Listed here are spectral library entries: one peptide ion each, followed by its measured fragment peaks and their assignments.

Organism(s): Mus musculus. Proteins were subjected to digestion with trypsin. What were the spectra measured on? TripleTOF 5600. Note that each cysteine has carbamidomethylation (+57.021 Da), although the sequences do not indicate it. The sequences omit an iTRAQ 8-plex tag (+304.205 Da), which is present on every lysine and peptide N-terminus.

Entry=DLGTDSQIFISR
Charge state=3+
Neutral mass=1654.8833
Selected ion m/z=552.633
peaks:
112.087 26 imm. R-NH3
129.066 33
130.062 55
136.075 36
141.065 53
141.096 56
143.104 49
145.105 32
147.109 36
153.108 45
158.093 87 y1-NH3
159.105 30
160.089 77
162.094 27
175.071 32 int(DS-CO)
175.120 230 y1
181.061 30
185.058 29
199.071 37
201.123 29 int(IS)
201.183 86
203.065 28 int(DS)
203.185 36
214.157 34
216.097 71 int(SQ)
219.194 51
233.165 231 int(IF-CO)
245.123 159 y2-NH3
256.092 66
261.160 101 int(IF)
262.151 173 y2
305.208 35
322.235 26
358.207 52 y3-NH3
375.236 199 y3
419.232 55
420.236 999 b1
452.277 29
504.292 44 y4-H2O
505.315 45
505.335 49 a2
522.303 739 y4
533.321 228 b2
590.342 295 b3
635.382 500 y5
663.386 31
673.383 79 b4-H2O
691.394 90 b4
746.412 86 y6-NH3
746.439 41
763.447 98 y6
788.398 41 b5-H2O
806.391 55
806.419 180 b5
833.444 28 y7-NH3
850.471 132 y7
857.424 46
875.444 41 b6-H2O
893.443 42 b6
965.504 78 y8
993.508 26 a7
1003.498 43 b7-H2O
1021.504 73 b7
1021.538 32
How sure: very strong

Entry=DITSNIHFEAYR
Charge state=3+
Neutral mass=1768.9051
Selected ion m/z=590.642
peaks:
110.073 591 imm. H
136.077 214 imm. Y
141.093 77
143.103 114
145.106 142
147.108 76
158.093 113 y1-NH3
160.089 182
162.097 96
171.059 70
175.120 232 y1
201.125 79
201.185 297
203.185 115
206.094 58
207.114 84
219.196 163
221.196 60
249.126 90
257.142 142 int(HF-CO)
277.125 136
285.138 197 int(HF)
303.141 61
305.213 158 intact tag
317.200 59
321.159 133 y2-NH3
322.238 92
338.185 58 y2
348.159 119
376.248 180
396.171 144
409.220 244 y3
419.234 67
420.237 999 b1
420.251 402
451.318 246
489.336 102
505.327 94 a2
520.285 95
533.321 403 b2
538.261 248 y4
562.354 63
616.358 163 b3-H2O
618.374 158
619.362 103
634.354 92
634.378 155 b3
685.334 982 y5
686.353 79
703.388 162 b4-H2O
721.409 147 b4
733.399 148
735.403 66
801.484 84
807.439 75
817.430 87 b5-H2O
822.396 698 y6
832.468 83
835.444 769 b5
920.537 69 a6
935.471 76 y7
948.511 87
948.531 89 b6
948.555 76
How sure: very strong

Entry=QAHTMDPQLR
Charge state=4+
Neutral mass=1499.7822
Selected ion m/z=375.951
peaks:
110.070 999 imm. H
112.088 86 imm. R-NH3
130.090 86
141.096 86
143.102 145
145.100 134
147.111 79
156.112 79
157.091 105
158.091 353 y1-NH3
159.086 92
160.087 792
162.094 173
166.099 109
174.100 193
175.119 599 y1
181.109 99 int(AH-CO)
188.155 112
193.111 105
195.082 86
197.125 139
201.182 327
203.184 193
205.102 99
205.188 105
209.101 193 int(AH)
219.189 119
221.192 119
226.118 106 int(PQ)
288.203 493 y2
292.135 79
292.147 105
305.209 527
305.211 132 intact tag
317.201 172
322.235 132
323.219 126
382.215 79
399.234 593 y3-NH3
399.256 147
405.277 112 a1
416.259 245 y3
416.277 113
418.242 82
432.263 79
433.266 986 b1
434.254 88
436.254 88
459.278 79
467.176 132
476.314 119 a2
478.276 352
485.186 112
485.736 99 b6-H2O++
494.739 146 b6++
496.282 125 y4-NH3
504.304 705 b2
513.313 374 y4
613.362 239 a3
641.368 179 b3
696.404 132
724.404 173 b4-H2O
742.406 205 b4
989.501 86
How sure: very strong

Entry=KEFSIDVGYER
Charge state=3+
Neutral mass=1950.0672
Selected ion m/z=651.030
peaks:
110.071 178
136.075 371 imm. Y
141.094 156
143.101 178
145.099 111
145.111 178
147.107 190
158.087 134
159.105 122
160.087 404
161.112 167
162.094 212
163.112 111
166.100 101
174.130 122
175.120 411 y1
183.154 106
193.097 134
197.124 101
201.183 698
203.186 397
205.193 111
219.197 362
221.192 111
304.222 111
305.207 156
313.189 122
316.150 135 int(SID)
323.223 162
369.263 145 b1++
388.285 100
418.294 106
441.210 103
450.200 148 y3-NH3
451.317 145
452.274 156
452.295 111
521.300 145
524.248 220 y4
536.351 99
585.330 111
600.307 134
623.318 999 y5
664.878 145
668.351 100
738.344 208 y6
755.389 106
823.935 134
866.564 167 b2
909.530 137
911.444 145
929.450 103
938.460 145 y8
1024.560 159
1025.545 181
1085.508 173
1085.531 218 y9
1100.668 114 b4
1214.570 217 y10
1327.795 103
1342.668 200
1483.844 103
1789.980 170
1805.020 114
How sure: very strong